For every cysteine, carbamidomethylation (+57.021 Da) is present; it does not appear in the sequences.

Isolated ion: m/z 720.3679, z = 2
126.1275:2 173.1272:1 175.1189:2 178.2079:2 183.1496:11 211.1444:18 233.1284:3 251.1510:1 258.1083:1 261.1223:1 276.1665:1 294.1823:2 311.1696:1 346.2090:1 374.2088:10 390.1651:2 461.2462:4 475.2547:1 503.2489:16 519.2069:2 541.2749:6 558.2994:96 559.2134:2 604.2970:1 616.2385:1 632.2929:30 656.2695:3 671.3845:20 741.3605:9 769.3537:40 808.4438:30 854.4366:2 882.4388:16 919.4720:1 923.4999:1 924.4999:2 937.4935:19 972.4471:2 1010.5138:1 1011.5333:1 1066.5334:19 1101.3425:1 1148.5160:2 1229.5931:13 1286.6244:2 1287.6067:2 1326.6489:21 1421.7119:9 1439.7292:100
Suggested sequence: unassigned
Neutral mass: 1438.721 Da

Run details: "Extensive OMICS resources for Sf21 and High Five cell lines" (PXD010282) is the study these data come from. Species in the dataset: Spodoptera frugiperda and Trichoplusia ni. The sample: strain: High Five; material: cells; extract: tryptic peptides, high pH reversed-phase prefractionated; method: MaxQuant Andromeda peak list, HCD FTMS. The peptides result from digestion with trypsin. Charge deconvolution was applied to those fragments whose charge was readable.